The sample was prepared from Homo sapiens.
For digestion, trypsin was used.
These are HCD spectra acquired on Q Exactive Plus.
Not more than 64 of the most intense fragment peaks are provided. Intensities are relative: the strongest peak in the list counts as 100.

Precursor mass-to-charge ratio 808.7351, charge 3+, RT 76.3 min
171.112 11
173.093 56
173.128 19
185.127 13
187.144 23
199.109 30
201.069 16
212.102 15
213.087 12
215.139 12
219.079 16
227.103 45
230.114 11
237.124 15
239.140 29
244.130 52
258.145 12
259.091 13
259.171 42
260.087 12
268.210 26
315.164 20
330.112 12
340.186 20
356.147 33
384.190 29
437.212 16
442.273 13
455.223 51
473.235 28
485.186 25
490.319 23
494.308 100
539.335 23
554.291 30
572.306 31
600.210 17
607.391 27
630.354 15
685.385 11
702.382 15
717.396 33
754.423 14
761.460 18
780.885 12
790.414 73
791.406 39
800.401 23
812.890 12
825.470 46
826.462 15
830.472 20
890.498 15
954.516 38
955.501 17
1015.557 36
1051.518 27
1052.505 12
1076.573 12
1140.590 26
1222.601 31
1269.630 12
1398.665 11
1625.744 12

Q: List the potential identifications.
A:
- TAAASAVLDPEEEWEAM(ox)LPELK(+8) | 0.99

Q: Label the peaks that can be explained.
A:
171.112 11 internal AV
173.093 56 b2+
173.128 19 ?
185.127 13 ?
187.144 23 ?
199.109 30 internal PE-CO
201.069 16 ?
212.102 15 internal AAS-H2O
213.087 12 internal DP
215.139 12 ?
219.079 16 internal AM(ox)
227.103 45 internal PE
230.114 11 internal AAS
237.124 15 ?
239.140 29 y4-NH3++
244.130 52 b3+
258.145 12 internal SAV
259.091 13 internal EE
259.171 42 ?
260.087 12 ?
268.210 26 y2+
315.164 20 b4+
330.112 12 ?
340.186 20 internal LPE
356.147 33 internal PEE
384.190 29 b5-H2O+
437.212 16 ?
442.273 13 ?
455.223 51 b6-H2O+
473.235 28 b6+
485.186 25 internal PEEE
490.319 23 ?
494.308 100 y4+
539.335 23 ?
554.291 30 b7-H2O+
572.306 31 b7+
600.210 17 ?
607.391 27 y5+
630.354 15 ?
685.385 11 b8+
702.382 15 ?
717.396 33 ?
754.423 14 y6+
761.460 18 ?
780.885 12 y13-CH4SO++
790.414 73 ?
791.406 39 ?
800.401 23 ?
812.890 12 y13++
825.470 46 y7+
826.462 15 ?
830.472 20 ?
890.498 15 ?
954.516 38 y8+
955.501 17 ?
1015.557 36 ?
1051.518 27 ?
1052.505 12 ?
1076.573 12 ?
1140.590 26 y9+
1222.601 31 ?
1269.630 12 y10+
1398.665 11 y11+
1625.744 12 ?

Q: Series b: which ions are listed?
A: b2, b3, b4, b6, b7 and b8.